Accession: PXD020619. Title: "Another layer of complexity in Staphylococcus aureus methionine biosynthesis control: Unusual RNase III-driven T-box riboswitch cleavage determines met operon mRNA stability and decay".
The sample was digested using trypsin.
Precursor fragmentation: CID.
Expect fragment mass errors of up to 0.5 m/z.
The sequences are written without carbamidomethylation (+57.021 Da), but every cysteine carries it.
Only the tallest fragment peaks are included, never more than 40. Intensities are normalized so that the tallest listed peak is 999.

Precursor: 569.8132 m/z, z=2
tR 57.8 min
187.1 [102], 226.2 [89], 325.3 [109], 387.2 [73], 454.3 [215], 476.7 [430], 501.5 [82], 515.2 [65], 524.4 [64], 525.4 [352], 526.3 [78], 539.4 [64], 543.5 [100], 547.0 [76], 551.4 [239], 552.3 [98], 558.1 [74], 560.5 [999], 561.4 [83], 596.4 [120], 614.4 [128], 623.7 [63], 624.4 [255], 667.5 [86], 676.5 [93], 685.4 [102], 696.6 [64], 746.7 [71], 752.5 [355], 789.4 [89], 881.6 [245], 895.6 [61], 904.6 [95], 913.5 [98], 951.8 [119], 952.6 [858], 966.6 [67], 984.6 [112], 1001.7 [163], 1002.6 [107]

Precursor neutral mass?
1137.612 Da [(m/z − 1.00728) × 2].

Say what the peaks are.
226.2: y2 +AK(+8)
325.3: y3 +V
454.3: y4 +E
525.4: y5 +A
624.4: y6 +V
752.5: y7 +Q
881.6: y8 +E
952.6: y9 +A
476.7: y9(2+)
187.1: b2 +SV
387.2: b4 +AE
515.2: b5 +Q
614.4: b6 +V
685.4: b7 +A
913.5: b9 +EV
984.6: b10 +A
596.4: b6-H2O
667.5: b7-H2O
895.6: b9-H2O
966.6: b10-H2O
560.5: parent-H2O(2+)

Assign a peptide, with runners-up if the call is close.
SVAEQVAEVAK(+8) - almost certain